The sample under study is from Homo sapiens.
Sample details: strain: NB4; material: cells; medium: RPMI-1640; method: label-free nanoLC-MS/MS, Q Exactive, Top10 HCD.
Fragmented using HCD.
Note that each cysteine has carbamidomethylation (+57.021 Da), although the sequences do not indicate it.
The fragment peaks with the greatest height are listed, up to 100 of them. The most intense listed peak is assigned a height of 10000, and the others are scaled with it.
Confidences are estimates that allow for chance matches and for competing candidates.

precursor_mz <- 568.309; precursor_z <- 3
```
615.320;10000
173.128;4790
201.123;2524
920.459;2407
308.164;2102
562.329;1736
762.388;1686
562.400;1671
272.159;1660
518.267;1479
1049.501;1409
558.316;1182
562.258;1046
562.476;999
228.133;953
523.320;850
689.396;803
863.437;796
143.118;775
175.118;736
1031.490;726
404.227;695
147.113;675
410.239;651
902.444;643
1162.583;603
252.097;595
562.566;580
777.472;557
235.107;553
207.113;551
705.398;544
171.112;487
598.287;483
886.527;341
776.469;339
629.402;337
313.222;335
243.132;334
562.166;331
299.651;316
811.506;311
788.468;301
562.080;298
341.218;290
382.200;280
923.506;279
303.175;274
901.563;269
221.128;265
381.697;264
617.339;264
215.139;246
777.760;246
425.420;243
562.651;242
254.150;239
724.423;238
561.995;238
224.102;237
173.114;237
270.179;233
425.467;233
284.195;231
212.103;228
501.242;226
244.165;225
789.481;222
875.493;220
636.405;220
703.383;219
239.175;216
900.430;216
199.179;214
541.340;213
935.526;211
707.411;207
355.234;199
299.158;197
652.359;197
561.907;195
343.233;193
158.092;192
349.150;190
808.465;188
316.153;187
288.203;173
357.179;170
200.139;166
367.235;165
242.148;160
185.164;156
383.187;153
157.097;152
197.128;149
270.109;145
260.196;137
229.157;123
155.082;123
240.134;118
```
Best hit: SIAVGLLEGTFPNTGAR, probability 99%
PTMs: none | Chemical formula: C75H123N21O24 | Share of listed intensity explained: 64% | Backbone bonds with an ion: 12 of 16 | Protein: Protein transport protein Sec23B (SEC23B, Q15437) | Protein positions: 271-287 | Species: Homo sapiens
Fragment ions:
internal AV-28: 143.12
internal VG: 157.10
y1-17: 158.09
internal AV: 171.11
a2: 173.13
y1: 175.12
b2: 201.12
internal PN: 212.10
internal LE-28: 215.14
internal AVG: 228.13
internal LE: 243.13
a3: 244.17
b3-18: 254.15
internal VGL: 270.18
b3: 272.16
internal IAV: 284.20
y6-18(2+): 299.16
y6-17(2+): 299.65
y3: 303.18
y6(2+): 308.16
internal IAVG: 341.22
y7(2+): 381.70
y4: 404.23
b5-18: 410.24
y5-17: 501.24
y5: 518.27
b6-18: 523.32
b6: 541.34
y6-17: 598.29
y6: 615.32
b7-18: 636.41
y7: 762.39
y8: 863.44
y9-18: 902.44
y9: 920.46
y10-18: 1031.49
y10: 1049.50
y11: 1162.58